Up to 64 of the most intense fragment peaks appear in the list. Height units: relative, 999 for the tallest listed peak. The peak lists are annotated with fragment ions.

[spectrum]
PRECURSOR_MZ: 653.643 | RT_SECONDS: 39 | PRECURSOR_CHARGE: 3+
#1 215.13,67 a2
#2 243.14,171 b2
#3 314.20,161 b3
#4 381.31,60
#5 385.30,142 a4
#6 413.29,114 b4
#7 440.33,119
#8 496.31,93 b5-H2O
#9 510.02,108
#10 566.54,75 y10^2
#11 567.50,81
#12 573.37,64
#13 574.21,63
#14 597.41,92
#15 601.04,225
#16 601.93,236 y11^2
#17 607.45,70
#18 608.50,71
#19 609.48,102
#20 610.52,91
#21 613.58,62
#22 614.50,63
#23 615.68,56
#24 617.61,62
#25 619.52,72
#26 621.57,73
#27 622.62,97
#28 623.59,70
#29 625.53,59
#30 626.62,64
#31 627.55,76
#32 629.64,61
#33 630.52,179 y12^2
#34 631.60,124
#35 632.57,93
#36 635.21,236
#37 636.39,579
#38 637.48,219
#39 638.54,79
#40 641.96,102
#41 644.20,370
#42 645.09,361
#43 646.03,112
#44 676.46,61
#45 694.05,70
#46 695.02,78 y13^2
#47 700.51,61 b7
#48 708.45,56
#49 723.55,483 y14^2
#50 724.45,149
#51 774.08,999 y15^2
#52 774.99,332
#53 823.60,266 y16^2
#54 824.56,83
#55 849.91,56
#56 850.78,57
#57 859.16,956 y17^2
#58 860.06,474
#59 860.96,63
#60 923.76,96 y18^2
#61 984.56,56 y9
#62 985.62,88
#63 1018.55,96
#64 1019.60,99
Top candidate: IEAVTGEGAM(+15.99)ATVHAQSDR [0.99]
Chemical formula: C79H131N25O31S
Bond coverage: 10 of 18
Precursor neutral mass: 1957.907 Da
Residues the ladder does not order: A11-R19

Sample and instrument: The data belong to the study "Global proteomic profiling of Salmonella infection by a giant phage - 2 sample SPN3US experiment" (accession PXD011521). Digested with trypsin. Recorded on LTQ Orbitrap Velos. Expect fragment mass errors of up to 0.5 m/z.